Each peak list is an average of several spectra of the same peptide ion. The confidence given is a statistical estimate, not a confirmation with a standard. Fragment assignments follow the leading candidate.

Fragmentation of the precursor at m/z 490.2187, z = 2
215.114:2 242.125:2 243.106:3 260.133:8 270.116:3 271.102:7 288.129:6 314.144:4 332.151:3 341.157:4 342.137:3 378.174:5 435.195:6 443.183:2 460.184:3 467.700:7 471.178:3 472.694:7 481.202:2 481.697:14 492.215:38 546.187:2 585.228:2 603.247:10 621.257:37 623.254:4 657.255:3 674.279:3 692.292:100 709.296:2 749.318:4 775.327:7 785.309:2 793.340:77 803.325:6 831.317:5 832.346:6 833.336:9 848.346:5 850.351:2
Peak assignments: y7 at 692.292, y8 at 793.340, y5 at 492.215, y6 at 621.257, precursor-17^2 at 481.697, y6-18 at 603.247, a2 at 260.133, y8-18 at 775.327, y4 at 435.195, b2 at 288.129, y3 at 378.174, b3-18 at 341.157, y7-18 at 674.279, b2-18 at 270.116, precursor-18^2 at 481.202
Candidate peptides:
* WTAEGGC(cam)AK 99%
Mods: carbamidomethylation on C7
Chemical formula: C41H62N12O14S
Monoisotopic mass: 978.4229 Da
Explained intensity: 76%
Residues whose order the peaks leave open: C7-K9

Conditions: Sampled organism(s): Zea mays. Tandem mass spectra were obtained by CID.